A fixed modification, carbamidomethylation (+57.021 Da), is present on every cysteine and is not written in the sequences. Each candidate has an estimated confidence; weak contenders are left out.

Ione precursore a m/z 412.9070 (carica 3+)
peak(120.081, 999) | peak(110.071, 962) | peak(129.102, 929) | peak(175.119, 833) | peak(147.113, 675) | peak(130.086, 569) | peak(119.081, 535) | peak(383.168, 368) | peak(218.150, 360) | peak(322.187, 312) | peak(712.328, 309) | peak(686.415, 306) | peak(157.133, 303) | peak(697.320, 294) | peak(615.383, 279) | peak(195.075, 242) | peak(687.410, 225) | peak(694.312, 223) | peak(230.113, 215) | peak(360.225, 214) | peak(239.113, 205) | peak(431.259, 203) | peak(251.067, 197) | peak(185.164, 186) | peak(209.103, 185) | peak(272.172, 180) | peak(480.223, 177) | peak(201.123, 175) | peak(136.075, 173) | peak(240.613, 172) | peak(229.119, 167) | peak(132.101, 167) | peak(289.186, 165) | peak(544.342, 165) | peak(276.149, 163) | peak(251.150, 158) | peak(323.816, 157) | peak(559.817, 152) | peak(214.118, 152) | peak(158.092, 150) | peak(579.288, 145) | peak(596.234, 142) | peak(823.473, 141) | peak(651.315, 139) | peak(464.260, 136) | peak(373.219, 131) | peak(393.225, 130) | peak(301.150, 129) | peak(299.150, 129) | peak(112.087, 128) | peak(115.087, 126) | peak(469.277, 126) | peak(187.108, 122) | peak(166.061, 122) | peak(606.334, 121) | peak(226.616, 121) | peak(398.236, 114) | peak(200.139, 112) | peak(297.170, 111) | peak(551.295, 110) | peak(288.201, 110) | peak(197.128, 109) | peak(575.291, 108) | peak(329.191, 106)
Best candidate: TQAIHAALAAAAK
Posterior probability: 99%
Mods: none
Error: +0.4 ppm
Matched intensity: 43%
Residues the ladder does not order: T1-Q2
Fragment annotation: 110.071 -> imm H, 129.102 -> y1-H2O, 130.086 -> y1-NH3, 147.113 -> y1, 200.139 -> y2-H2O, 201.123 -> y2-NH3, 214.118 -> internal AAA, 218.150 -> y2, 230.113 -> b2, 276.149 -> b5^2+, 289.186 -> y3, 301.150 -> b3, 322.187 -> internal AIH, 360.225 -> y4, 393.225 -> internal AIHA, 431.259 -> y5, 544.342 -> y6, 551.295 -> b5, 559.817 -> y12-NH3^2+, 615.383 -> y7, 686.415 -> y8, 823.473 -> y9

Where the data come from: Protein cleavage by trypsin. Acquisition details: instrument Q Exactive, fragmentation HCD.